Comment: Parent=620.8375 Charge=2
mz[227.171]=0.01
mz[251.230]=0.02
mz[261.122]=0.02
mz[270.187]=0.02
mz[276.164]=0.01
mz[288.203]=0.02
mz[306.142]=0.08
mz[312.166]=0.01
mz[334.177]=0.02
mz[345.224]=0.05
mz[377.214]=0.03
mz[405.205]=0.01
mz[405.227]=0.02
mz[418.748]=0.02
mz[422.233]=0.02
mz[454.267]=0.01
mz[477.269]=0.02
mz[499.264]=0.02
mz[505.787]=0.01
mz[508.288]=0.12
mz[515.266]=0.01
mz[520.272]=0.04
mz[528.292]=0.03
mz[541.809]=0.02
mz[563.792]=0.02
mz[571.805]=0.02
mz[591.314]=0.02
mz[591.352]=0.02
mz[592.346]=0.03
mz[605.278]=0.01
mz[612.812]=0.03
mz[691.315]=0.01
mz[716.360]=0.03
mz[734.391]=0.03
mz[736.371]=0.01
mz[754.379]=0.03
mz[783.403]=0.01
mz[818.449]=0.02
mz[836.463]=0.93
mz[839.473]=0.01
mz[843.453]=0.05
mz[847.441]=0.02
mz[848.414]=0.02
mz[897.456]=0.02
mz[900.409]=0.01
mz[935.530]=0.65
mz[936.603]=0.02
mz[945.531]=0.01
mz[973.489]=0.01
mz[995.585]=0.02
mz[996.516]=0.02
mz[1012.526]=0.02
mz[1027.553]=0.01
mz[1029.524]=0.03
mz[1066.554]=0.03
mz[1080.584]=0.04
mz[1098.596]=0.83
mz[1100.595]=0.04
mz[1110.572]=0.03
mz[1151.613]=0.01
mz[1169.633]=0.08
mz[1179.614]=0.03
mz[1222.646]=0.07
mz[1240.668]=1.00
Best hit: AAYVK[hydroxyisobutyryl]NYGLR
Conf.: probable
Alternative assignments: none found
Modified residues: hydroxyisobutyrylation on K5 | Molecular formula: C57H89N15O16 | Calculated mass: 1239.6612 Da | Mass error: -0.6 ppm | Matched intensity: 78% | Backbone bonds with an ion: 8 of 9 | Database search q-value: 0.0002 | Protein's organism: Mus musculus | Observed mass: 1239.660 Da | Order taken from the database: K5-N6
Annotation: y2 at 288.203, b3 at 306.142, internal AYV at 334.177, y3 at 345.224, internal YVK[hydroxyisobutyryl] at 477.269, y4 at 508.288, internal YVK[hydroxyisobutyryl]N at 591.314, b6-NH3 at 716.360, y6 at 836.463, y7 at 935.530, b9 at 1066.554, y8 at 1098.596, y9 at 1169.633, p at 1240.668

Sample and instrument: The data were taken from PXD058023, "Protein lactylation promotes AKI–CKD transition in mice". Taxonomy: Mus musculus. Conditions of this sample: material: kidney. Protein digestion was performed with trypsin. MS used: timsTOF Pro. Charge deconvolution was applied to those fragments whose charge was readable.